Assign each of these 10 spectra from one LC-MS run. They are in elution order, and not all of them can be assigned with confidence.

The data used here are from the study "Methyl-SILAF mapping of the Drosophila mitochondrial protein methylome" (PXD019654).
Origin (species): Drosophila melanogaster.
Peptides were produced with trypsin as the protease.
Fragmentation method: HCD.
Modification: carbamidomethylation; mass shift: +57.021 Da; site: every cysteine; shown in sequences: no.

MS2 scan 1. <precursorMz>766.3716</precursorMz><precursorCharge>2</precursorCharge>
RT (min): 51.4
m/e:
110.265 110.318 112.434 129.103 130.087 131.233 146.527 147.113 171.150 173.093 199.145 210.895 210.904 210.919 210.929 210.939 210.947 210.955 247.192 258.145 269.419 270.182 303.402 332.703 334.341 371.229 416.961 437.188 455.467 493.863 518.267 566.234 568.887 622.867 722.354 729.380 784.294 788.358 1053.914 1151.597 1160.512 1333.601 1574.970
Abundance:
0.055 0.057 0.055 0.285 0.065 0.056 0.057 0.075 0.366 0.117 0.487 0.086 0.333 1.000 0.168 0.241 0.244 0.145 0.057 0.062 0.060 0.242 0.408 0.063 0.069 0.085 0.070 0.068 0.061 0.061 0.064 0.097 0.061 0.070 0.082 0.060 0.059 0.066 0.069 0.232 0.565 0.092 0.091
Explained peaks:
147.113 y1 +K
1160.512 y10
199.145 b2 +VV
270.182 b3 +A
371.229 b4 +T
129.103 y1-H2O
130.087 y1-NH3
258.145 y2-NH3
171.150 a2
Best hit: VVATPEETNADEQK via the M+1 peak
Certainty: 80%
Lower-ranked matches: none in contention

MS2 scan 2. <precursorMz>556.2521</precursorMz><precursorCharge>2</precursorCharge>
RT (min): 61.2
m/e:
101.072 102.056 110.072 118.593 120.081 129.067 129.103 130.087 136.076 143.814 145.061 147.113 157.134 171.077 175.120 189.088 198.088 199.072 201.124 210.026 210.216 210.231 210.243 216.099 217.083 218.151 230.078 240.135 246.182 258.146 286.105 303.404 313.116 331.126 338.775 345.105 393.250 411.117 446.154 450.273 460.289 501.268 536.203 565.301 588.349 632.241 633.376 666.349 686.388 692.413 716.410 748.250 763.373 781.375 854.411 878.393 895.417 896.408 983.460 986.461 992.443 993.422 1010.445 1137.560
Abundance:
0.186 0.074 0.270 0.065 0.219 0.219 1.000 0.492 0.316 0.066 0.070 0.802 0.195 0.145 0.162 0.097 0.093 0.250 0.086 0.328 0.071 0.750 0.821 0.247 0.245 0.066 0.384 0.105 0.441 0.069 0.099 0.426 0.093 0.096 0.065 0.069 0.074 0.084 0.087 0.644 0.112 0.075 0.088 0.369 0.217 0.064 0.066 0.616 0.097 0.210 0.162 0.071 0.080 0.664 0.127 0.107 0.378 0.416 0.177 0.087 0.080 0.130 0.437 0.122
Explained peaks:
147.113 y1 +K
246.182 y2 +V
393.250 y3 +F
450.273 y4 +G
565.301 y5 +D
666.349 y6 +T
781.375 y7 +D
896.408 y8 +N[Deamidated]
1010.445 y9 +N
216.099 b2 +TN
331.126 b3 +N[Deamidated]
446.154 b4 +D
129.103 y1-H2O
130.087 y1-NH3
878.393 y8-H2O
992.443 y9-H2O
993.422 y9-NH3
198.088 b2-H2O
199.072 b2-NH3
313.116 b3-H2O
189.088 int(DT-CO)
217.083 int(DT)
230.078 int(NN[Deamidated])
345.105 int(NN[Deamidated]D)
120.081 immonium F
Best hit: TNN[Deamidated]DTDGFVK
Certainty: 80%
Lower-ranked matches: TN[Deamidated]NDTDGFVK - 15%
Too few site-determining ions to place the modification firmly.
Species: Drosophila melanogaster

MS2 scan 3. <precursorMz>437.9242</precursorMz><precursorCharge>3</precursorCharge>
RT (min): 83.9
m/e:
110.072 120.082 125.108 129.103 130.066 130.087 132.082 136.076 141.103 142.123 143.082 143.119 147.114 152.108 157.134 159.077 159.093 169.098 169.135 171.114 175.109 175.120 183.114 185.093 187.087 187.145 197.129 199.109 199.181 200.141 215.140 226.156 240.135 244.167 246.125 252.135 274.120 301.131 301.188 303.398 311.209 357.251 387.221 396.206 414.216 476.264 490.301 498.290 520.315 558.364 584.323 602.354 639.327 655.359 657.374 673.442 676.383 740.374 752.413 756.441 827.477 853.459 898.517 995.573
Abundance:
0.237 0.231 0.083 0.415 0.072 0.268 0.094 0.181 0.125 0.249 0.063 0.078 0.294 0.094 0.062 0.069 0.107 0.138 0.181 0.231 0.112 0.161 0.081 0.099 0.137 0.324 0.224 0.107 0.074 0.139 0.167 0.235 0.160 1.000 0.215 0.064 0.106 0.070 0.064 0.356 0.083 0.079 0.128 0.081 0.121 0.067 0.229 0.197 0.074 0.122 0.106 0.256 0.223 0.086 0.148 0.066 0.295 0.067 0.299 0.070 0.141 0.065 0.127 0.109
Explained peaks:
147.114 y1 +K
244.167 y2 +P
357.251 y3 +I
520.315 y4 +Y
657.374 y5 +H
756.441 y6 +V
827.477 y7 +A
898.517 y8 +A
995.573 y9 +P
498.290 y9²⁺
215.140 b2 +LT
129.103 y1-H2O
130.087 y1-NH3
226.156 y2-H2O
197.129 b2-H2O
387.221 b8-H2O²⁺
187.145 a2
240.135 int(PAA)
414.216 int(HYI)
476.264 int(PAAVH)
639.327 int(PAAVHY)
110.072 immonium H
136.076 immonium Y
Best hit: LTTPAAVHYIPK via the M+1 peak
Certainty: 99%
Lower-ranked matches: none in contention
Calculated monoisotopic mass: 1309.7394 Da
Species: Drosophila melanogaster

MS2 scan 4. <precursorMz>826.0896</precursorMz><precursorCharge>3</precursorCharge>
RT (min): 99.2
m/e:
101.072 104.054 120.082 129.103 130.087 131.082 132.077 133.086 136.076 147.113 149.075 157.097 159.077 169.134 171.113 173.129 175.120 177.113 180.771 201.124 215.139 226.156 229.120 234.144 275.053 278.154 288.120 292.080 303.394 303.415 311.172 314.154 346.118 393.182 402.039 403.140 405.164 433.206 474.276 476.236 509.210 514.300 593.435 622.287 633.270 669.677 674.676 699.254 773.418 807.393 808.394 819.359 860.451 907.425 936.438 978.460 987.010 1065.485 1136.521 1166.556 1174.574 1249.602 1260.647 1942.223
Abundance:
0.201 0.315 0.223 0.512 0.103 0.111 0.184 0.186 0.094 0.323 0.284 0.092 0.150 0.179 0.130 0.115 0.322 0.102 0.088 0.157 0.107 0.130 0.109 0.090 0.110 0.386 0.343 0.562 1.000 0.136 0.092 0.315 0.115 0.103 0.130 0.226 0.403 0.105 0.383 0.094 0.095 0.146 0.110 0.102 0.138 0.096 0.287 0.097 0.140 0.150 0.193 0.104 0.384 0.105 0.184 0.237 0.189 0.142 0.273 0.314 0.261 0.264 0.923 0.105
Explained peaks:
147.113 y1 +K
278.154 y2 +M
474.276 y4 +PV
907.425 y8
978.460 y9 +A
1174.574 y11 +PV
292.080 b2 +MC
405.164 b3 +L
633.270 b5 +VE
129.103 y1-H2O
130.087 y1-NH3
819.359 y7-NH3
104.054 immonium M
Best hit: MCLVEVEKSPKPVAACAMPVMK via the M+1 peak
Certainty: 90%
Lower-ranked matches: none in contention
Calculated monoisotopic mass: 2474.2228 Da

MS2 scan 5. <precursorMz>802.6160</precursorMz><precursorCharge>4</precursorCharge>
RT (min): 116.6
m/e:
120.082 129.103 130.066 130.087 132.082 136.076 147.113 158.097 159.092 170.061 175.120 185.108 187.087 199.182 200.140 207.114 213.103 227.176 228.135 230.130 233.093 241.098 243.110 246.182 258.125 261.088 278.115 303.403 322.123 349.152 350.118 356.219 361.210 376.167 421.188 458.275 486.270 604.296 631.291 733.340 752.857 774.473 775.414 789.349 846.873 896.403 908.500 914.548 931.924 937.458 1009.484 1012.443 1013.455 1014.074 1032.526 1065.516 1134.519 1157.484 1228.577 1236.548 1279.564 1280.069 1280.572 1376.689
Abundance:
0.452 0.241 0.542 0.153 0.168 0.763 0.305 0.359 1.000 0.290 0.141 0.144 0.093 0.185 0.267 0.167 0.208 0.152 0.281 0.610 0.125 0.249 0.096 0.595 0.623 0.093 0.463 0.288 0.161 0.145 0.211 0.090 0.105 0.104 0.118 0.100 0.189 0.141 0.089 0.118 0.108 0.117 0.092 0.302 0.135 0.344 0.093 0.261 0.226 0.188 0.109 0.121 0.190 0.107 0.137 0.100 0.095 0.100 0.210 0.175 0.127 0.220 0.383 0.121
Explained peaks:
147.113 y1 +K
246.182 y2 +V
361.210 y3 +D
604.296 y5 +NE
733.340 y6 +E
896.403 y7 +Y
1009.484 y8 +L
846.873 y13²⁺
931.924 y15²⁺ +GL
1013.455 y16²⁺ +Y
1236.548 y20²⁺
1280.069 y21²⁺ +S
258.125 b2 +WA
421.188 b3 +Y
129.103 y1-H2O
130.087 y1-NH3
631.291 b5-NH3
230.130 a2
200.140 int(NL-CO)
228.135 int(NL)
243.110 int(NQ)
278.115 int(YN)
349.152 int(AYN)
120.082 immonium F
136.076 immonium Y
159.092 immonium W
1280.572 y21²⁺ isotope
Best hit: WAYNLSGFNQYGLHRDDCLYENEDVK via the M+1 peak
Certainty: 95%
Lower-ranked matches: none in contention
Calculated monoisotopic mass: 3205.4200 Da
Species: Drosophila melanogaster

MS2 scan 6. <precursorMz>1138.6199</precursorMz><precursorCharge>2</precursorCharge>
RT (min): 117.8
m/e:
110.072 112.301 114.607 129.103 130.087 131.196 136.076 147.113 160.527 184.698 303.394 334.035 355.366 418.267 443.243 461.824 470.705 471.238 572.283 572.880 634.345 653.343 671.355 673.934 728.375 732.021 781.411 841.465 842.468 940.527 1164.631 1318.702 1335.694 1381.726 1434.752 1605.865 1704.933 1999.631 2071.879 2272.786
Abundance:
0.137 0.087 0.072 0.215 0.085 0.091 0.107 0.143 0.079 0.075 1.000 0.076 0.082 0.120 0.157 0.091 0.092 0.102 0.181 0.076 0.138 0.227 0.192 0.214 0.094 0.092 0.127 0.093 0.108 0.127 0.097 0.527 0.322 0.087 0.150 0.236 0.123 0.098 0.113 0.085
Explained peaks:
147.113 y1 +K
418.267 y4 +SAL
634.345 y6 +SE
781.411 y7 +F
1164.631 y11
1335.694 y13 +GN
1434.752 y14 +V
471.238 b4
572.283 b5 +T
671.355 b6 +V
728.375 b7 +G
841.465 b8 +I
940.527 b9 +V
1381.726 b14
129.103 y1-H2O
130.087 y1-NH3
653.343 b6-H2O
443.243 a4
110.072 immonium H
136.076 immonium Y
842.468 b8 isotope
Best hit: LYGHTVGIVGNNGVLFSESALK via the M+1 peak
Certainty: 99%
Lower-ranked matches: none in contention
Calculated monoisotopic mass: 2274.2008 Da
Species: Drosophila melanogaster

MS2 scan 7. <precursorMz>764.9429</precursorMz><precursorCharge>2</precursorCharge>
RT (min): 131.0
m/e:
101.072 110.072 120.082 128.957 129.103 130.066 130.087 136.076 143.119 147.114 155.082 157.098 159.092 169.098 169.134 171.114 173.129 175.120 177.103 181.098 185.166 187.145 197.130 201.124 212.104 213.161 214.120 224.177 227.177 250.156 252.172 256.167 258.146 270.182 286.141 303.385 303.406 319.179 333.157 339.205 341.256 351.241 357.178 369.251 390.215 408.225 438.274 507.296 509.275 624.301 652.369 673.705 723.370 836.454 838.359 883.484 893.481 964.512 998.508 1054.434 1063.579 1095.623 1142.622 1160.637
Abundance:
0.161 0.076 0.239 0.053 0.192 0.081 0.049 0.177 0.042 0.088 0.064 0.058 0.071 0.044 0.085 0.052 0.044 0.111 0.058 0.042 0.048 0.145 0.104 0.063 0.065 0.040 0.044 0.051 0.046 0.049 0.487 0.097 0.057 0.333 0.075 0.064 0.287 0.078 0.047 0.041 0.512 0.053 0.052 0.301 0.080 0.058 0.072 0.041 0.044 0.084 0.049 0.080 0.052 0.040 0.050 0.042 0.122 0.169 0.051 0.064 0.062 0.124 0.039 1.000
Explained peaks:
147.114 y1 +K
509.275 y4 +SFQ
624.301 y5 +D
723.370 y6 +V
836.454 y7 +L
893.481 y8 +G
964.512 y9 +A
1063.579 y10 +V
1160.637 y11 +P
157.098 b1 +[Formyl]-K
270.182 b2 +L
369.251 b3 +V
130.087 y1-NH3
258.146 y2-NH3
1142.622 y11-H2O
252.172 b2-H2O
351.241 b3-H2O
129.103 a1
341.256 a3
143.119 int(VA-CO)
169.134 int(VP-CO)
171.114 int(VA)
185.166 int(LV-CO)
197.130 int(VP)
213.161 int(LV)
438.274 int(PVAGL)
101.072 immonium Q
120.082 immonium F
Best hit: [Formyl]-KLVPVAGLVDSFQK
Certainty: 60%
Lower-ranked matches: K[Formyl]LVPVAGLVDSFQK - 25%
Too few site-determining ions to place the modification firmly.
Species: Drosophila melanogaster

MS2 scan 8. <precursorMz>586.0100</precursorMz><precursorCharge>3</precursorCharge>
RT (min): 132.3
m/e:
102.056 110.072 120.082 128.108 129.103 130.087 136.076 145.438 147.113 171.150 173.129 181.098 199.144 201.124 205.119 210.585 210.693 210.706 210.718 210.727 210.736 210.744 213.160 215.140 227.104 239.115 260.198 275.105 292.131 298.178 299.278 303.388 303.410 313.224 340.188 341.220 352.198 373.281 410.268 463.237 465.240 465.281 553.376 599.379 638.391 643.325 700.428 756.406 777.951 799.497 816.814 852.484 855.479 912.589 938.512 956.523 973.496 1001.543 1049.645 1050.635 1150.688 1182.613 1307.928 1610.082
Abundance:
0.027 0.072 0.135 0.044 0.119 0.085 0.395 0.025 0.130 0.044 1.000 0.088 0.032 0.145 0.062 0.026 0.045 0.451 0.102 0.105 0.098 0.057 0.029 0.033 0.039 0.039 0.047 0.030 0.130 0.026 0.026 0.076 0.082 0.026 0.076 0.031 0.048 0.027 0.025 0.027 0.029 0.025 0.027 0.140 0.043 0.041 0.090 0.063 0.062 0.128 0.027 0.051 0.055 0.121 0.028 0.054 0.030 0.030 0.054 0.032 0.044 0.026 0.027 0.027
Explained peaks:
147.113 y1 +K
260.198 y2 +I
373.281 y3 +L
599.379 y5 +PE
700.428 y6 +T
799.497 y7 +V
912.589 y8 +L
1049.645 y9 +H
1150.688 y10 +T
777.951 y13²⁺ +YQL
201.124 b2 +SL
956.523 b8
129.103 y1-H2O
130.087 y1-NH3
938.512 b8-H2O
173.129 a2
213.160 int(LV)
215.140 int(LT)
227.104 int(PE)
239.115 int(TH)
292.131 int(YQ)
298.178 int(VTP)
340.188 int(PEL)
352.198 int(LTH)
465.281 int(LTHL)
102.056 immonium E
110.072 immonium H
136.076 immonium Y
Best hit: SLYQLTHLVTPELIK via the M+1 peak
Certainty: 99%
Lower-ranked matches: none in contention
Calculated monoisotopic mass: 1753.9978 Da
Species: Drosophila melanogaster

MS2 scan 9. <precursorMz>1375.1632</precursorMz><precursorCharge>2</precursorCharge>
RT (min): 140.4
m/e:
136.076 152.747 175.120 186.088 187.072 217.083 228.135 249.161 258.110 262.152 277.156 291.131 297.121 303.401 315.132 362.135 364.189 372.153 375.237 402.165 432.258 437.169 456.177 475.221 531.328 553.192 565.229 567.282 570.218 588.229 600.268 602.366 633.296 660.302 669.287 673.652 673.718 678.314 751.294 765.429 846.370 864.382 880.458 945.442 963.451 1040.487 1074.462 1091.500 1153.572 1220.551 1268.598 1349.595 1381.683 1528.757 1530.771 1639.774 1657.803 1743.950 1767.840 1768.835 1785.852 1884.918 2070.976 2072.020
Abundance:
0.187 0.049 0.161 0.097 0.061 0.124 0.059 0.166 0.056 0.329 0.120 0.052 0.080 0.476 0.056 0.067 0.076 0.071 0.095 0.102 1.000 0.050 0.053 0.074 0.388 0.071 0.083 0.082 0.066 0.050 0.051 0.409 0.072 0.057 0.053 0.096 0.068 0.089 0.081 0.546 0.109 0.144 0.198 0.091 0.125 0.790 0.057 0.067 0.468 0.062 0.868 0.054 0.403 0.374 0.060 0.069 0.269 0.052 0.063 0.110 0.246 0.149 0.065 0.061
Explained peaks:
175.120 y1 +R
262.152 y2 +S
375.237 y3 +L
432.258 y4 +G
531.328 y5 +V
602.366 y6 +A
765.429 y7 +Y
880.458 y8 +D
1040.487 y9 +C
1153.572 y10 +I
1268.598 y11 +D
1381.683 y12 +I
1528.757 y13 +F
1657.803 y14 +E
1785.852 y15 +Q
1884.918 y16 +V
2070.976 y18 +GE
277.156 b2 +IY
364.189 b3 +S
678.314 b6 +EGQ
864.382 b8 +GE
963.451 b9 +V
1091.500 b10 +Q
1220.551 b11 +E
1639.774 y14-H2O
1767.840 y15-H2O
1768.835 y15-NH3
475.221 b4-H2O
660.302 b6-H2O
846.370 b8-H2O
945.442 b9-H2O
1349.595 b12-H2O
249.161 a2
186.088 int(GQ)
187.072 int(EG)
217.083 int(SE)
228.135 int(VQ)
258.110 int(QE)
297.121 int(EGQ-H2O)
315.132 int(EGQ)
372.153 int(EGQG)
402.165 int(SEGQ)
437.169 int(YSEG)
136.076 immonium Y
Best hit: IYSEGQGEVQEFIDICDYAVGLSR via the M+1 peak
Certainty: 90%
Lower-ranked matches: none in contention
Calculated monoisotopic mass: 2747.2749 Da
Species: Drosophila melanogaster

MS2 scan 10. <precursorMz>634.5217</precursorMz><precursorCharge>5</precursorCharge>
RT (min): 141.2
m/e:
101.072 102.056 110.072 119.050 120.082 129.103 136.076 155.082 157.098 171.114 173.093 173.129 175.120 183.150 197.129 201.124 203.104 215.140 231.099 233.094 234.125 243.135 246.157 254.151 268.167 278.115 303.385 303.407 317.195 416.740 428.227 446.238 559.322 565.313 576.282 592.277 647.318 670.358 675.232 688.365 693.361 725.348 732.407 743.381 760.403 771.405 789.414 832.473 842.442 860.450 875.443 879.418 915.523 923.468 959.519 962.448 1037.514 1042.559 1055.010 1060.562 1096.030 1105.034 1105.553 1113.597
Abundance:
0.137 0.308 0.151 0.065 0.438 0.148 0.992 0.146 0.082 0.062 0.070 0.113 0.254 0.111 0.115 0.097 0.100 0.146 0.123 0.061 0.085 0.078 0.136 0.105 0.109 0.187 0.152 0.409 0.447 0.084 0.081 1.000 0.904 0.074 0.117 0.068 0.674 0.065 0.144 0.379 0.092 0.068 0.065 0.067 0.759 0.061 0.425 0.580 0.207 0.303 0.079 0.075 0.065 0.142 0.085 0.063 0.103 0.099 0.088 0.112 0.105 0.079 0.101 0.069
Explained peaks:
175.120 y1 +R
246.157 y2 +A
317.195 y3 +A
446.238 y4 +E
559.322 y5 +I
688.365 y6 +E
789.414 y7 +T
860.450 y8 +A
959.519 y9 +V
1060.562 y10 +T
576.282 b5
647.318 b6 +A
760.403 b7 +I
923.468 b8 +Y
1037.514 b9 +N
962.448 b16²⁺
1105.034 b19²⁺ +IAT
428.227 y4-H2O
670.358 y6-H2O
771.405 y7-H2O
842.442 y8-H2O
1042.559 y10-H2O
1113.597 y11-H2O
743.381 b7-NH3
1096.030 b19-H2O²⁺
732.407 a7
155.082 int(AT-H2O)
171.114 int(VA)
173.093 int(AT)
173.129 int(TV-CO)
201.124 int(TV)
203.104 int(TE-CO)
215.140 int(EI-CO)
231.099 int(TE)
243.135 int(EI)
278.115 int(YN)
101.072 immonium Q
102.056 immonium E
110.072 immonium H
120.082 immonium F
136.076 immonium Y
Best hit: KQFGDAIYNFQSMQHQIATVATEIEAAR via the M+1 peak
Certainty: 99%
Lower-ranked matches: none in contention
Calculated monoisotopic mass: 3166.5506 Da